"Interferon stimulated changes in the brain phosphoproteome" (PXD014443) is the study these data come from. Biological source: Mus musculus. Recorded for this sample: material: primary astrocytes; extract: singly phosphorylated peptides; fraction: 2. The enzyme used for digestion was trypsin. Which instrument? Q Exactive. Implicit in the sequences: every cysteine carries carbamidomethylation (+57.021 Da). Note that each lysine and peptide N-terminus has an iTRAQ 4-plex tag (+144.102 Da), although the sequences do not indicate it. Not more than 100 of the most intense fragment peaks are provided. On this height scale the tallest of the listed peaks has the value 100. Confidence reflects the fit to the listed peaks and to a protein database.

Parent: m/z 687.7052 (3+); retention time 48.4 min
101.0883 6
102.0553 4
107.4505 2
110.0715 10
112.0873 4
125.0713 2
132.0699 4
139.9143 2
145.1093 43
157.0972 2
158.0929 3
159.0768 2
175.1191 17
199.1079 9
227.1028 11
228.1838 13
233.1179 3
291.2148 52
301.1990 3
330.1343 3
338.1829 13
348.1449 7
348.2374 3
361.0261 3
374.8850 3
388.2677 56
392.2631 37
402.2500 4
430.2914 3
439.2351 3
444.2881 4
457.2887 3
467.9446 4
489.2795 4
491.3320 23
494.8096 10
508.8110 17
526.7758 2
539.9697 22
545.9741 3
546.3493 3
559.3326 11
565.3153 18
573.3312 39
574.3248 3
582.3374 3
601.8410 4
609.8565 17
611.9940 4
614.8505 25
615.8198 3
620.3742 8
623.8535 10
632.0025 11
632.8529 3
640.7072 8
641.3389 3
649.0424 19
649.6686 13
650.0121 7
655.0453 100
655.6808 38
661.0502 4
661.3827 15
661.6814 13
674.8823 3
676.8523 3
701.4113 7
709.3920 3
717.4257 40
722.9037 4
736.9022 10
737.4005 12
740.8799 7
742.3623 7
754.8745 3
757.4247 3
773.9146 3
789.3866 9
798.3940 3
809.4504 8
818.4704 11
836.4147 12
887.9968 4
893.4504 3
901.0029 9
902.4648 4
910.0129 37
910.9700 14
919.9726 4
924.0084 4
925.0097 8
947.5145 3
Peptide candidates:
* KES[+79.9663]KEETPEVTK, 0.99
Modifications: phosphorylation on S3; Chemical formula: C75[13C]12H150N19[15N]4O31P; Precursor mass error: +2.3 ppm; Share of listed intensity explained: 41%; Bond coverage: 9 of 11; Measured neutral mass: 2060.094 Da
What each peak is:
* 102.0553 = imm E
* 145.1093 = intact tag
* 291.2148 = y(1)
* 392.2631 = y(2)
* 444.2881 = b(4)-H3PO4++
* 491.3320 = y(3)
* 508.8110 = b(5)-H3PO4++
* 546.3493 = b(2)
* 573.3312 = b(6)-H3PO4++
* 620.3742 = y(4)
* 623.8535 = b(7)-H3PO4++
* 655.0453 = prec-H3PO4+++
* 674.8823 = y(9)++
* 709.3920 = y(10)-H3PO4++
* 717.4257 = y(5)
* 736.9022 = b(9)-H3PO4++
* 737.4005 = b(9)-H3PO4++ iso1
* 773.9146 = y(11)-H3PO4++
* 818.4704 = y(6)
* 947.5145 = y(7)